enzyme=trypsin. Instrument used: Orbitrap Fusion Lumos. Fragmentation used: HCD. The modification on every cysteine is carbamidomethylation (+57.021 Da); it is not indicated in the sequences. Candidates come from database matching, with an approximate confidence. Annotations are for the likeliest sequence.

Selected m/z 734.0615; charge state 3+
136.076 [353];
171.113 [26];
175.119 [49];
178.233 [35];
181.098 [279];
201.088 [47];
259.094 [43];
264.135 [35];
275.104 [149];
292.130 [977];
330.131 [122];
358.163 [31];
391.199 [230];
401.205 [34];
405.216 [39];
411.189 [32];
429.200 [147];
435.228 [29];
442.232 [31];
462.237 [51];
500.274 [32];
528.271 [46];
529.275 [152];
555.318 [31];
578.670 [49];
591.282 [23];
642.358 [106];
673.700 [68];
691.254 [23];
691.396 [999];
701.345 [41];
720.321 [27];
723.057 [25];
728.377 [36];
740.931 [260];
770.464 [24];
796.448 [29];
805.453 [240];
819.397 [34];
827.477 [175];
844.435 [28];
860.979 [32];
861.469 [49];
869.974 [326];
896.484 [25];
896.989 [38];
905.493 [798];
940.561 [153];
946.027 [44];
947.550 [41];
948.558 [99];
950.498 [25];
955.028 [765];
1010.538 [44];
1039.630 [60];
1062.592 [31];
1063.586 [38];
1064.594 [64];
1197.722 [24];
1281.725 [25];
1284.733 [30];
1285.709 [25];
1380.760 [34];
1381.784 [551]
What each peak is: y1 at 175.119, y4 at 529.275, y5 at 642.358, y7 at 827.477, y8 at 940.561, y9 at 1039.630, y12 at 1284.733, y13 at 1381.784, y13(2+) at 691.396, y14(2+) at 740.931, y15(2+) at 805.453, y16(2+) at 869.974, y17(2+) at 905.493, y18(2+) at 955.028, b2 at 292.130, b3 at 391.199, b4 at 462.237, b5 at 591.282, b6 at 720.321, b7 at 819.397, y15-H2O(2+) at 796.448, y16-NH3(2+) at 861.469, y17-H2O(2+) at 896.484, y18-H2O(2+) at 946.027, y19-NH3(2+) at 1010.538, b2-NH3 at 275.104, a2 at 264.135, internal VA at 171.113, internal AE at 201.088, internal EE at 259.094, internal AEE at 330.131, internal EEV at 358.163, internal VAEE at 429.200, internal PSGTV at 442.232, internal PSGTVI at 555.318, Y immonium at 136.076, y17-H2O(2+) 13C at 896.989
Sequence: YQVAEEVPSGTVIGKLPQER (confidence 99%)
Chemical formula: C97H158N26O32; Calculated mass: 2199.1535 Da; Precursor mass error: +4.1 ppm; Explained intensity: 85%; Backbone bonds with an ion: 13 of 19; Residues whose order the peaks leave open: Y1-Q2, S9-T11, G14-K15, P17-E19